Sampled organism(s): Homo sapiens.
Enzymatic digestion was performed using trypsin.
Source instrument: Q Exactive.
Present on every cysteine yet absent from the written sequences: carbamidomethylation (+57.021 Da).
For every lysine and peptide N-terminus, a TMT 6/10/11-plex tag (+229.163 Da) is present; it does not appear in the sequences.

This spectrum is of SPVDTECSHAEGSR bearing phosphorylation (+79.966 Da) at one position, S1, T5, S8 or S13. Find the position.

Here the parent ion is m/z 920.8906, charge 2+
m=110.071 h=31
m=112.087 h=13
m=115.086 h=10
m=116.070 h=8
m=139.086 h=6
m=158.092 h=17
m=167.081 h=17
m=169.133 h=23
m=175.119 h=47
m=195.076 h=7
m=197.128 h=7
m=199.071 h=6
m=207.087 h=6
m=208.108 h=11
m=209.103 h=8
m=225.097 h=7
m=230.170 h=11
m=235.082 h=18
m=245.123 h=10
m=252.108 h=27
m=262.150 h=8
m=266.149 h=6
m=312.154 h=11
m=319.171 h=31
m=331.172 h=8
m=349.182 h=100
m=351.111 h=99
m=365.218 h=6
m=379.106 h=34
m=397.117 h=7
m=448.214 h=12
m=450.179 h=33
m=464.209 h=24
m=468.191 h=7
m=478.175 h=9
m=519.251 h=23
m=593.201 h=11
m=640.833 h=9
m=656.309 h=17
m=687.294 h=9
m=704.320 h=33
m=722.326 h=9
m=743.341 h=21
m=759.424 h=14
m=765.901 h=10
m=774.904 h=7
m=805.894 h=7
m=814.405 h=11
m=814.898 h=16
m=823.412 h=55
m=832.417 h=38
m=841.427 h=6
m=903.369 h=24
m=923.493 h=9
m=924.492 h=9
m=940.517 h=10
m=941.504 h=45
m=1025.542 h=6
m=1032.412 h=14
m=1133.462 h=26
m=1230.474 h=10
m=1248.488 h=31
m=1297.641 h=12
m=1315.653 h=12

Judged by y10 at 1133.462 and y11 at 1248.488, the fit is to S1 and not to T5. Placement on S1 fits y8 at 903.369, y10 at 1133.462 and y11 at 1248.488; placement on S8 does not. Checked against y3 at 319.171, y10 at 1133.462 and y11 at 1248.488: S1 fits, no fit for S13. S(+79.97)PVDTECSHAEGSR, with S1 as the site.

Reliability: almost certain, 99%
Ions assigned: 175.12 y1 | 262.15 y2 | 319.17 y3 | 448.21 y4 | 519.25 y5 | 656.31 y6 | 743.34 y7 | 903.37 y8 | 1032.41 y9 | 1133.46 y10 | 1248.49 y11 | 158.09 y1-NH3 | 245.12 y2-NH3 | 1230.47 y11-H2O | 312.15 int(PVD) | 110.07 immonium H | 112.09 immonium R-NH3 | 230.17 tag ion